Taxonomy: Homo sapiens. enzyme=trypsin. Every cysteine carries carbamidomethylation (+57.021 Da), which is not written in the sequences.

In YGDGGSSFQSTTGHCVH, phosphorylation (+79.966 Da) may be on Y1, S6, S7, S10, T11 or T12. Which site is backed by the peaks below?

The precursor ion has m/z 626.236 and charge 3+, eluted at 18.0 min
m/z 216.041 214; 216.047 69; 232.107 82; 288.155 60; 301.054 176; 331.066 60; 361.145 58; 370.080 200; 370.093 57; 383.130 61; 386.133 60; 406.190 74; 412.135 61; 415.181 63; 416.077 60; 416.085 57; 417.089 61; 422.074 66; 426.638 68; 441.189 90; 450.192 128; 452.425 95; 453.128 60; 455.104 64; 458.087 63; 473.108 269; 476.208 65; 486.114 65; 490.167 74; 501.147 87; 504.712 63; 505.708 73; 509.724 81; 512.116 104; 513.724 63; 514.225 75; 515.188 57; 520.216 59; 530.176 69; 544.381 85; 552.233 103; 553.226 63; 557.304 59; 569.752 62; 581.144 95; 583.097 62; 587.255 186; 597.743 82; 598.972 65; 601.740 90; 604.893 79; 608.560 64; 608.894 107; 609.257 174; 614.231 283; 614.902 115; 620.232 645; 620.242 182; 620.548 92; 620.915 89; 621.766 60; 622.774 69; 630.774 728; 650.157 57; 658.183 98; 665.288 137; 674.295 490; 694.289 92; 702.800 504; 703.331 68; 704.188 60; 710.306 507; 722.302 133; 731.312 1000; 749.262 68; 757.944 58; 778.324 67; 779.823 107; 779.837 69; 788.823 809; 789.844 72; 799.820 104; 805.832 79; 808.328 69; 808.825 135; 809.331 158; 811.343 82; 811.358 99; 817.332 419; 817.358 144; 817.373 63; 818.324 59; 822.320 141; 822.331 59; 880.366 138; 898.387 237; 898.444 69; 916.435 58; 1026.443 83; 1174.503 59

The modification is located at Y1, i.e. Y(+79.97)GDGGSSFQSTTGHCVH. It is Y1, and not S6, that fits y13²⁺ at 702.800, y14²⁺ at 731.312 and y15²⁺ at 788.823. Judged by y11²⁺ at 630.774, y14²⁺ at 731.312 and y15²⁺ at 788.823, the fit is to Y1 and not to S7. Ion evidence (y11²⁺ at 630.774, y14²⁺ at 731.312 and y15²⁺ at 788.823) fits Y1, not S10.

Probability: 99%
Peak annotations: 731.312: y14²⁺; 788.823: y15²⁺; 630.774: y11²⁺; 620.232: precursor-H2O³⁺; 710.306: y6; 702.800: y13²⁺; 674.295: y12²⁺; 817.332: y16²⁺; 473.108: b4; 898.387: y8; 216.041: a1; 587.255: y10²⁺; 301.054: b2; 609.257: y5; 809.331: y16-NH3²⁺ 13C; 880.366: y8-H2O; 665.288: y12-H2O²⁺; 808.825: y16-NH3²⁺; 722.302: y14-H2O²⁺; 779.823: y15-H2O²⁺; 512.116: b5-H2O; 552.233: y4; 811.358: y7; 694.289: y13-NH3²⁺; 1026.443: y9; 514.225: y9²⁺ 13C; 808.328: y16-H2O²⁺; 455.104: b4-H2O; 513.724: y9²⁺; 504.712: y9-H2O²⁺; 415.181: y3; 621.766: y11-H2O²⁺; 704.188: b7; 416.085: b3